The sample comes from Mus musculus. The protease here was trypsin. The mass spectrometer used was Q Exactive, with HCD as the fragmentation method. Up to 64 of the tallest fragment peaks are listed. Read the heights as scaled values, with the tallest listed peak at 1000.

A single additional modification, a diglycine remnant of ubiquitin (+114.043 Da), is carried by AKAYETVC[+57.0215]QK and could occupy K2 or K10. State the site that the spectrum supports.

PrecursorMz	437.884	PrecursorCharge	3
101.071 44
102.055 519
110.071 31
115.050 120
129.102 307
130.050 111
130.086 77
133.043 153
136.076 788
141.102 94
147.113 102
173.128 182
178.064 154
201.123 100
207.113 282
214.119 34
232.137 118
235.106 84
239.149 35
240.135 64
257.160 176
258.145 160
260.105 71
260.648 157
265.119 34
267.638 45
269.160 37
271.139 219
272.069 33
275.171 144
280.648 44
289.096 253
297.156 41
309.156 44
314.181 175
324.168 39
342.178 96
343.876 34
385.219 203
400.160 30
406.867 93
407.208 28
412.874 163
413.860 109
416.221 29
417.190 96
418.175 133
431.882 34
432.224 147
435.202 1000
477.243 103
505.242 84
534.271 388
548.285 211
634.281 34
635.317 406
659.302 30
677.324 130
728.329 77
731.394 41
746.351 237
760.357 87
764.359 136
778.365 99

K2 fits y3 at 435.202, y4 at 534.271 and y5 at 635.317; the alternative, K10, fails to. Site = K2; peptide = AK[+114.0429]AYETVC[+57.0215]QK.

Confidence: 99%
Annotation:
* 101.071 = imm Q
* 102.055 = imm E
* 129.102 = y1-H2O
* 130.086 = y1-NH3
* 133.043 = imm C(cam)
* 136.076 = imm Y
* 147.113 = y1
* 173.128 = int TV-CO
* 201.123 = int TV
* 207.113 = int AY-CO
* 235.106 = int AY
* 257.160 = y2-H2O
* 258.145 = y2-NH3
* 260.105 = int VC[+57.0215]
* 267.638 = y4^2
* 275.171 = y2
* 289.096 = int C[+57.0215]Q
* 297.156 = b2-NH3
* 309.156 = y5-H2O^2
* 314.181 = b2
* 385.219 = b3
* 417.190 = y3-H2O
* 418.175 = y3-NH3
* 431.882 = parent-H2O^3
* 435.202 = y3
* 477.243 = int K[+114.0429]AY
* 534.271 = y4
* 548.285 = b4
* 635.317 = y5
* 677.324 = b5
* 746.351 = y6-H2O
* 760.357 = b6-H2O
* 764.359 = y6
* 778.365 = b6